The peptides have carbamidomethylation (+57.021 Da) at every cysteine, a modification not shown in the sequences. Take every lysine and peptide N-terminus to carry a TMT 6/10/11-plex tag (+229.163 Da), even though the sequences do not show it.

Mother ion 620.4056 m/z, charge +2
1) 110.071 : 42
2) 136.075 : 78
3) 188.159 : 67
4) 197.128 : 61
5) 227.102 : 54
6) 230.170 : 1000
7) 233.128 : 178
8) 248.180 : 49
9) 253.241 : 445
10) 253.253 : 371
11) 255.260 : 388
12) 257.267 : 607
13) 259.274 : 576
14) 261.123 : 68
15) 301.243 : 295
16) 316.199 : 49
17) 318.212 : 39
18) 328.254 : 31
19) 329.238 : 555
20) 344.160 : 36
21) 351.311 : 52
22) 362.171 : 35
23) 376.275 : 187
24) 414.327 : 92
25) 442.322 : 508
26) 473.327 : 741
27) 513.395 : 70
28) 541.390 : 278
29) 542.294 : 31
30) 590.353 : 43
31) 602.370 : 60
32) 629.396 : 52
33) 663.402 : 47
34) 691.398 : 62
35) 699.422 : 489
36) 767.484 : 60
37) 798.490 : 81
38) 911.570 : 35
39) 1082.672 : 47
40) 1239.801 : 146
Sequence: VIVPEPK
Certainty: 99%
Molecular formula: C53[13C]8H104N10[15N]2O14
Theoretical neutral mass: 1238.8004 Da
Precursor error: -3.0 ppm
Bonds covered: 6 of 6
Source protein: Zinc finger Ran-binding domain-containing protein 2 (MGAL_10B028507, A0A8B6BII2)
Position in protein: 175-181
Organism: Mytilus galloprovincialis
Order not shown by the fragments: none
Ion assignments: internal VP at 197.128; internal PE at 227.102; tag ion at 230.170; a1+ at 301.243; b1+ at 329.238; y1+ at 376.275; a2+ at 414.327; b2+ at 442.322; y2+ at 473.327; a3+ at 513.395; b3+ at 541.390; y3+ at 602.370; y4+ at 699.422; b5+ at 767.484; y5+ at 798.490; y6+ at 911.570; precursor+ at 1239.801

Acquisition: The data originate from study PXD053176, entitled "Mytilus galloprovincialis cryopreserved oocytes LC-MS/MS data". Taxonomy: Mytilus galloprovincialis. Recorded for this sample: material: oocytes; multiplexed conditions: seawater control, DMSO 1.5 M, ethylene glycol 1.5 M, each cryoprotectant with flash freezing or monitored slow freezing; fraction: 5. Proteolytic enzyme: trypsin. Recorded on LTQ Orbitrap Elite.